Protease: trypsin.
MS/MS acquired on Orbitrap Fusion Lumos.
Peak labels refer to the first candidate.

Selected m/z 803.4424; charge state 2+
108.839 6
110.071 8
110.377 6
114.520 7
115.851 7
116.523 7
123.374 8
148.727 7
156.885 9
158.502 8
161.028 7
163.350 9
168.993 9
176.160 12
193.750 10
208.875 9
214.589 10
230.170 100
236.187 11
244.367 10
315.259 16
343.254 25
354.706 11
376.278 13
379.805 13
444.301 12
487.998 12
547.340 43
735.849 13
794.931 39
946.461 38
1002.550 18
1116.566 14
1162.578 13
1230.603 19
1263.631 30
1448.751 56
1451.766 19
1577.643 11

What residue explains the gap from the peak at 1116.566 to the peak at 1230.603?
For a gap of 114.037, the match is asparagine (N), with residue mass 114.043.

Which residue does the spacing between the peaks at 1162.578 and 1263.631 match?
Gap of 101.053 observed, consistent with residue mass 101.048 for threonine (T).

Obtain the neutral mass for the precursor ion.
The value is 1604.870 Da, the product of (m/z − 1.00728) and 2.

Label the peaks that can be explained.
376.278 [y1 +K(+229.16)]; 547.340 [y3 +GN]; 1002.550 [y8]; 1162.578 [y9 +C(+57.02)]; 1263.631 [y10 +T]; 343.254 [b1 +(+229.16)-I]; 444.301 [b2 +T]; 946.461 [b7]; 1116.566 [b9 +IG]; 1230.603 [b10 +N]; 315.259 [a1]; 794.931 [prec-NH3++]; 230.170 [tag ion]

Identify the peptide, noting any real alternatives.
(+229.16)-ITC(+57.02)GGNNIGNK(+229.16)
Estimated probability: 99%

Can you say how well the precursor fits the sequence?
The calculated m/z equals 803.4428; accordingly, the error equals -0.5 ppm.

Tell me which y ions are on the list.
y1, y3, y8, y9 and y10.

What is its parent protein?
Ig-like domain-containing protein (A0ABI7YVB0), residues 39 to 49.

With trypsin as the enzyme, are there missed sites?
None.